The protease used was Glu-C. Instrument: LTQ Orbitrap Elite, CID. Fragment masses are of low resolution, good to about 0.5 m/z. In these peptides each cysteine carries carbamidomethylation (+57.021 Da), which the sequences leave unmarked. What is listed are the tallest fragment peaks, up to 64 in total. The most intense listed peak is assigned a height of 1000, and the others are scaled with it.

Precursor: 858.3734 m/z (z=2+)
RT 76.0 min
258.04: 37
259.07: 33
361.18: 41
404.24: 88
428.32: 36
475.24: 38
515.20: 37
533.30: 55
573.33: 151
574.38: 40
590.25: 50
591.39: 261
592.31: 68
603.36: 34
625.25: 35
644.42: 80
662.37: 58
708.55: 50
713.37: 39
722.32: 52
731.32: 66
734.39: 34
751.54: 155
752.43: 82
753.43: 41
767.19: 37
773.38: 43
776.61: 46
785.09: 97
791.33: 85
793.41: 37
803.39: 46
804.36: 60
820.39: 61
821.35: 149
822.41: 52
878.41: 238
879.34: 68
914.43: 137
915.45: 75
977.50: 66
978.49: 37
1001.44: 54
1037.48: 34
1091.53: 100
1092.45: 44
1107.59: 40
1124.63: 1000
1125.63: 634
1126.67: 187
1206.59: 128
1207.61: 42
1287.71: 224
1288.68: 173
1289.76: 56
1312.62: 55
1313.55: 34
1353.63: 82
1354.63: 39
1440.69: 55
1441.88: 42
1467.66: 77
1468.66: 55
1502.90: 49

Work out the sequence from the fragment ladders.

A precursor at m/z 858.3734 with charge 2+ means a neutral mass of 1714.732 Da.

y series read C-terminus first; origin at water plus a proton (19.018):
y(n) 404.24: +385.22 = an unassigned stretch
y(n) 533.30: +129.06 = E
y(n) 662.37: +129.07 = E
y(n) 791.33: +128.96 = E
y(n) 878.41: +87.08 = S
y(n) 977.50: +99.09 = V
y(n) 1091.53: +114.03 = N
y(n) 1206.59: +115.06 = D
y(n) 1353.63: +147.04 = F
y(n) 1467.66: +114.03 = N
Step from the final y ion to the whole peptide (MH+): 248.08 = maybe F + T, or M(+15.99) + T; order not shown

b-ion ladder, read starting at the N-terminus, from a single proton (1.007):
b(n) 625.25: +624.24 = an unassigned stretch
b(n) 1312.62: +687.37 = an unassigned stretch
b(n) 1440.69: +128.07 = K/Q
Spacing between the final b ion and MH+ minus water: 257.04 = maybe A + W, or C(+57.02) + P, or E + K/Q, or R + T; order not shown

That gives <gap 248.08>NFDNVSEEE(K/Q)<gap 257.04>; these steps do not settle the rest.

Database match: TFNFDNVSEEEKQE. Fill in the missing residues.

- TF: calculated 248.116, observed 248.08
- QE: calculated 257.101, observed 257.04
The whole peptide comes to 1714.732 Da, against 1714.732 measured.

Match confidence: very strong
Matched peaks:
404.24 y3
515.20 y4-H2O
533.30 y4
625.25 b5
644.42 y5-H2O
662.37 y5
722.32 b6-NH3
734.39 y12++
773.38 y6-H2O
785.09 b13++
791.33 y6
820.39 b7-H2O
821.35 b7-NH3
822.41 b7-NH3 isotope
878.41 y7
879.34 y7 isotope
977.50 y8
978.49 y8 isotope
1037.48 b9-NH3
1091.53 y9
1092.45 y9 isotope
1206.59 y10
1207.61 y10 isotope
1312.62 b11
1313.55 b11 isotope
1353.63 y11
1354.63 y11 isotope
1440.69 b12
1441.88 b12 isotope
1467.66 y12
1468.66 y12 isotope